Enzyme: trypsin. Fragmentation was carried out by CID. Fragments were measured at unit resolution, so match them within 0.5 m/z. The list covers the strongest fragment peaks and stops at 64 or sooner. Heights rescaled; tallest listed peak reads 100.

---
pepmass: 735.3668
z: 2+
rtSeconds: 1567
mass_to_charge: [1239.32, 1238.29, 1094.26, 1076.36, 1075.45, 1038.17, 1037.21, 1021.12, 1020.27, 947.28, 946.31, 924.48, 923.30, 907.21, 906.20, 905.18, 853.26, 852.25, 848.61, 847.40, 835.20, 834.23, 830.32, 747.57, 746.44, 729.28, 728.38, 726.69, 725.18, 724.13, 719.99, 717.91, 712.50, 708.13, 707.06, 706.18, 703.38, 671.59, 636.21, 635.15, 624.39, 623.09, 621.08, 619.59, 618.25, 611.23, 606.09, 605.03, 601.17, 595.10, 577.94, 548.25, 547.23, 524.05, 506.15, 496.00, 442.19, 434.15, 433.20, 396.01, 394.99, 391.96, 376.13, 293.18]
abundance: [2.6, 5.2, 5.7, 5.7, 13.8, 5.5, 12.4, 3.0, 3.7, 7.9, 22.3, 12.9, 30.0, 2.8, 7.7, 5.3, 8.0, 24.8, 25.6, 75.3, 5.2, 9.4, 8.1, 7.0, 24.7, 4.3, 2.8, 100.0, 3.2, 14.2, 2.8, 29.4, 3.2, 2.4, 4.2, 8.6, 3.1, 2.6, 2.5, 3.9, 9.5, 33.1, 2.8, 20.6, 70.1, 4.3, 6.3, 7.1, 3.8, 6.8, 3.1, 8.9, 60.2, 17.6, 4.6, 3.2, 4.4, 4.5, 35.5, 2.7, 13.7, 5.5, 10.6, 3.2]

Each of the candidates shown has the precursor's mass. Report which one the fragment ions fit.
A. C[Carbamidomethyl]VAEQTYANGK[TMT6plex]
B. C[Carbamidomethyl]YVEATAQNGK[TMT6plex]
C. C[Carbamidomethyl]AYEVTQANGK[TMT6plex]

Choice C, C[Carbamidomethyl]AYEVTQANGK[TMT6plex].

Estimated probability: 0.99
Explained peaks: y1 = 376.13; b3 = 394.99; b3 iso1 = 396.01; y2 = 433.20; y2 iso1 = 434.15; a4 = 496.00; b4-H2O = 506.15; b4 = 524.05; y3 = 547.23; y3 iso1 = 548.25; a5 = 595.10; y4-NH3 = 601.17; b5-H2O = 605.03; y4 = 618.25; y9^2 = 619.59; b5 = 623.09; b6-H2O = 706.18; b6-H2O iso1 = 707.06; b6 = 724.13; b6 iso1 = 725.18; precursor-H2O^2 = 726.69; y5-NH3 = 729.28; y5 = 746.44; y5 iso1 = 747.57; y6-NH3 = 830.32; b7-H2O = 834.23; y6 = 847.40; b7 = 852.25; b7 iso1 = 853.26; b8-H2O = 905.18; b8-NH3 = 906.20; b8-NH3 iso1 = 907.21; b8 = 923.30; b8 iso1 = 924.48; y7 = 946.31; y7 iso1 = 947.28; b9-NH3 = 1020.27; b9-NH3 iso1 = 1021.12; b9 = 1037.21; b9 iso1 = 1038.17; y8 = 1075.45; b10 = 1094.26